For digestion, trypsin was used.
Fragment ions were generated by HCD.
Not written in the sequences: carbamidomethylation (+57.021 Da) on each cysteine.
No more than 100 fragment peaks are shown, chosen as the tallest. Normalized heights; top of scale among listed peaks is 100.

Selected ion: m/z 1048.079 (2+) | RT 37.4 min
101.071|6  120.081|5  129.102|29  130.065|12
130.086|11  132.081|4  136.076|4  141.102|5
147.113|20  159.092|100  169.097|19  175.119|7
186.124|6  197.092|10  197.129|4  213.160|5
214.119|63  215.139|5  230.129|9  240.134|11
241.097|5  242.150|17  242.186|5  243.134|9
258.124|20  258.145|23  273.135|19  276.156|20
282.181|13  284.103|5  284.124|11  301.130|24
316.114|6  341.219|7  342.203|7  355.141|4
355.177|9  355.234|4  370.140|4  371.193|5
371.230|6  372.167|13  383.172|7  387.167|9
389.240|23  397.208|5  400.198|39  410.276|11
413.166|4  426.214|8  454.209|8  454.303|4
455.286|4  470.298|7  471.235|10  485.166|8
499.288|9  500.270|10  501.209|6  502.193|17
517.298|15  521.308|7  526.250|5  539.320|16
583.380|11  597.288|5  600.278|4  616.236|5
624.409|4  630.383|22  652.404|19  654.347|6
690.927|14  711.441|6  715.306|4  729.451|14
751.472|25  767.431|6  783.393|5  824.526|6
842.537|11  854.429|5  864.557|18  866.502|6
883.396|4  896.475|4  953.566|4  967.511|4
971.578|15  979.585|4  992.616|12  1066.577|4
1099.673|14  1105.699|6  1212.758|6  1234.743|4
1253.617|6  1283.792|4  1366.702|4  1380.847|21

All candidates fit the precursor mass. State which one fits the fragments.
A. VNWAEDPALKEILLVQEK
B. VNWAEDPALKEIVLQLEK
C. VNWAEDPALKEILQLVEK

Choice B, VNWAEDPALKEIVLQLEK.

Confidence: 0.99
Matched peaks:
147.113 → y1
276.156 → y2
389.240 → y3
517.298 → y4
630.383 → y5
729.451 → y6
842.537 → y7
971.578 → y8
1099.673 → y9
1212.758 → y10
1283.792 → y11
1380.847 → y12
690.927 → y12^2
214.119 → b2
400.198 → b3
471.235 → b4
600.278 → b5
715.306 → b6
883.396 → b8
1253.617 → b11
1366.702 → b12
129.102 → y1-H2O
130.086 → y1-NH3
258.145 → y2-H2O
371.230 → y3-H2O
499.288 → y4-H2O
500.270 → y4-NH3
711.441 → y6-H2O
824.526 → y7-H2O
953.566 → y8-H2O
197.092 → b2-NH3
383.172 → b3-NH3
454.209 → b4-NH3
186.124 → a2
141.102 → internal PA-CO
169.097 → internal PA
213.160 → internal IV
215.139 → internal EI-CO
230.129 → internal WA-CO
242.150 → internal LQ
242.186 → internal LK
243.134 → internal EI
258.124 → internal WA
273.135 → internal NW-CO
282.181 → internal PAL
284.124 → internal DPA
301.130 → internal NW
316.114 → internal AED
341.219 → internal VLQ
342.203 → internal EIV
355.234 → internal LQL
371.193 → internal QLE
372.167 → internal NWA
387.167 → internal WAE
397.208 → internal DPAL
410.276 → internal PALK
413.166 → internal AEDP
454.303 → internal IVLQ
455.286 → internal EIVL
470.298 → internal KEIV
501.209 → internal NWAE
502.193 → internal WAED
539.320 → internal PALKE
652.404 → internal PALKEI
101.071 → imm. Q
159.092 → imm. W